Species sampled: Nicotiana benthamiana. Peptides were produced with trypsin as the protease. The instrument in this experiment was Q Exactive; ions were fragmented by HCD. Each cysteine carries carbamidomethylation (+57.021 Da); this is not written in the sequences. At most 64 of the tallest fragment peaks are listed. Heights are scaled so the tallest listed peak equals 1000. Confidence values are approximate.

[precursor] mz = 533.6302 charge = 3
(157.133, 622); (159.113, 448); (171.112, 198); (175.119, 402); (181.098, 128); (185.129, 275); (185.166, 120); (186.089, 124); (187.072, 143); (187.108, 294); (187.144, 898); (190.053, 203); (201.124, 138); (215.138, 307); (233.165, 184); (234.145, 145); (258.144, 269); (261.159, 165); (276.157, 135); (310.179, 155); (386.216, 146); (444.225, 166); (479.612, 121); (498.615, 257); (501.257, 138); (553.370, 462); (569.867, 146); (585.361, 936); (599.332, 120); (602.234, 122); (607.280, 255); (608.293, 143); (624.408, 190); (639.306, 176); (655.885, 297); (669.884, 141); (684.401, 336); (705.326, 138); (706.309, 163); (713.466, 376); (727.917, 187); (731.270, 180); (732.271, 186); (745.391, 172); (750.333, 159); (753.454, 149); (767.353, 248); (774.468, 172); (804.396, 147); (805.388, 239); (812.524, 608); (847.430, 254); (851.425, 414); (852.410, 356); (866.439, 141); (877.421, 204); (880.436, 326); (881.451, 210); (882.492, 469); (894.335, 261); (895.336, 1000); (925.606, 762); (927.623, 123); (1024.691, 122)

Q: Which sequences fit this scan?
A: SGSGGDNVIVKPLVEK (firm, 99%)

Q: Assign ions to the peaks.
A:
  258.14 y2-H2O
  276.16 y2
  569.87 y10++
  585.36 y5
  655.89 y12++
  684.40 y13++
  713.47 y6
  727.92 y14++
  812.52 y7
  925.61 y8
  1024.69 y9

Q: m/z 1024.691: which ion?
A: The signal at m/z 1024.691 is annotated y9: the last 9 residues (VIVKPLVEK), charge 1+.

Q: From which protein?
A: Acetyl-CoA carboxylase 1-like (LOC104211137, A0A1U7V9F9, Nicotiana sylvestris), residues 1123 to 1138 (other genes whose proteins hold it: 1).

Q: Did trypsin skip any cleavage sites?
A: No missed sites.

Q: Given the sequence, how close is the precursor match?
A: The error is +0.8 ppm relative to the theoretical m/z of 533.6298.